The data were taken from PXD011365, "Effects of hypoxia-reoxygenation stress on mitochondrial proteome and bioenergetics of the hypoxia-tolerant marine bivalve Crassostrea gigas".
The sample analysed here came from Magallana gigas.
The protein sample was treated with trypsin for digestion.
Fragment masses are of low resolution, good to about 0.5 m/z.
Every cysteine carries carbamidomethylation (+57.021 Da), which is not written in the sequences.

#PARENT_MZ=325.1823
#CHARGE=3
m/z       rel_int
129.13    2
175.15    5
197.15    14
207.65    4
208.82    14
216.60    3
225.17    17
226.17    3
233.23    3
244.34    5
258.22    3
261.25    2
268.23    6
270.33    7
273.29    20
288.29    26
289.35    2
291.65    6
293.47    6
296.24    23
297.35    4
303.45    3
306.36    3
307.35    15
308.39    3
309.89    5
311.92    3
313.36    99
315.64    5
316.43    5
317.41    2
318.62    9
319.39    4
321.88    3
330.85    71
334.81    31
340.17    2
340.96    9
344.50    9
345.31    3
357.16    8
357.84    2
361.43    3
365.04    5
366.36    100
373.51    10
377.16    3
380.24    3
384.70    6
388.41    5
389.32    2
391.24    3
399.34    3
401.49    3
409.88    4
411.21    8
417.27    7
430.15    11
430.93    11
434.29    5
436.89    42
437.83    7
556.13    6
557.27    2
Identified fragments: 366.36 = y6^2; 330.85 = y5^2; 334.81 = b6-18^2; 288.29 = y2; 296.24 = b3-18; 273.29 = y4^2; 225.17 = b2-18; 411.21 = b4-18; 417.27 = y3; 175.15 = y1
Candidates:
1. EIADKEIR - near certain, 99%
Monoisotopic mass: 972.5240 Da